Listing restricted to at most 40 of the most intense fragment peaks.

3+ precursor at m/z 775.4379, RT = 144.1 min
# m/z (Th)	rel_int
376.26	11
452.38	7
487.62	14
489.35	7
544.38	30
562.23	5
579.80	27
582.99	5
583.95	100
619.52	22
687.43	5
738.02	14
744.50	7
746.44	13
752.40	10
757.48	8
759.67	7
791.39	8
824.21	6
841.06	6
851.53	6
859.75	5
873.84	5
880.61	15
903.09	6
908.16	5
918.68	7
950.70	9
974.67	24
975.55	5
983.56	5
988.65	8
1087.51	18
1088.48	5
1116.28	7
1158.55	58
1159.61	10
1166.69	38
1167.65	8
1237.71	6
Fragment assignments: 376.26 -> y1, 487.62 -> b6²⁺, 489.35 -> y2, 544.38 -> b7²⁺, 579.80 -> b8²⁺, 583.95 -> y8²⁺, 619.52 -> y9²⁺ or b9-H2O²⁺, 746.44 -> y4, 918.68 -> b14²⁺, 1087.51 -> b7, 1088.48 -> b7+i, 1158.55 -> b8, 1159.61 -> b8+i, 1166.69 -> y8, 1167.65 -> y8+i, 1237.71 -> y9
Top candidate: (tmt)-SYFM(ox)EAIAPPLLQELK(tmt) (99%)
Molecular formula: C103[13C]8H176N20[15N]2O29S
Calculated mass: 2323.2903 Da
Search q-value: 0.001
Protein match: Fatty acid synthase (FASN, P49327)
Protein positions: 684-699
Organism: Homo sapiens
Termini: one end was not made by the enzyme

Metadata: The biological material was derived from Homo sapiens. Digestion protease: trypsin. Recorded with CID fragmentation (instrument: Orbitrap Fusion Lumos). Low-resolution MS/MS; allow 0.5 m/z on fragment masses.